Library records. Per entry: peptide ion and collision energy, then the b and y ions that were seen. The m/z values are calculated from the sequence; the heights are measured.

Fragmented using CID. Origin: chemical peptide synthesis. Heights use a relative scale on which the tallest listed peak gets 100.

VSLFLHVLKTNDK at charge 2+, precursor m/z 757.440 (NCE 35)
m/z 262.140 I 4 <y2>
m/z 300.192 I 6 <b3>
m/z 349.205 I 4 <b6 2+>
m/z 359.708 I 5 <y6 2+>
m/z 376.183 I 9 <y3>
m/z 398.739 I 5 <b7 2+>
m/z 447.260 I 5 <b4>
m/z 455.281 I 1 <b8 2+>
m/z 477.230 I 48 <y4>
m/z 519.329 I 4 <b9 2+>
m/z 534.314 I 11 <y9 2+>
m/z 560.344 I 9 <b5>
m/z 569.853 I 5 <b10 2+>
m/z 605.325 I 44 <y5>
m/z 607.848 I 32 <y10 2+>
m/z 626.874 I 11 <b11 2+>
m/z 664.390 I 44 <y11 2+>
m/z 684.388 I 83 <b12 2+>
m/z 697.403 I 48 <b6>
m/z 707.906 I 37 <y12 2+>
m/z 718.409 I 79 <y6>
m/z 796.472 I 59 <b7>
m/z 817.478 I 56 <y7>
m/z 909.556 I 56 <b8>
m/z 954.537 I 100 <y8>
m/z 1037.651 I 23 <b9>
m/z 1067.621 I 41 <y9>
m/z 1138.698 I 7 <b10>
m/z 1214.689 I 14 <y10>
m/z 1252.741 I 7 <b11>
m/z 1327.773 I 1 <y11>
m/z 1367.768 I 22 <b12>

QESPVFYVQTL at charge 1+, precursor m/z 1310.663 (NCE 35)
m/z 442.193 I 4 <b4>
m/z 541.262 I 2 <b5>
m/z 623.340 I 15 <y5>
m/z 688.330 I 14 <b6>
m/z 770.408 I 33 <y6>
m/z 851.393 I 52 <b7>
m/z 950.462 I 100 <b8>
m/z 966.529 I 73 <y8>
m/z 1053.562 I 52 <y9>
m/z 1078.520 I 73 <b9>
m/z 1179.568 I 90 <b10>

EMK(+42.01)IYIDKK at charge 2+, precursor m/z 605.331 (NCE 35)
m/z 261.090 I 3 <b2>
m/z 275.208 I 100 <y2>
m/z 390.235 I 26 <y3>
m/z 431.196 I 34 <b3>
m/z 475.289 I 39 <y7 2+>
m/z 503.319 I 24 <y4>
m/z 532.278 I 3 <b8 2+>
m/z 540.810 I 17 <y8 2+>
m/z 544.280 I 16 <b4>
m/z 666.382 I 85 <y5>
m/z 707.343 I 19 <b5>
m/z 779.466 I 66 <y6>
m/z 820.427 I 17 <b6>
m/z 935.454 I 49 <b7>
m/z 949.572 I 27 <y7>
m/z 1063.549 I 15 <b8>
m/z 1080.612 I 3 <y8>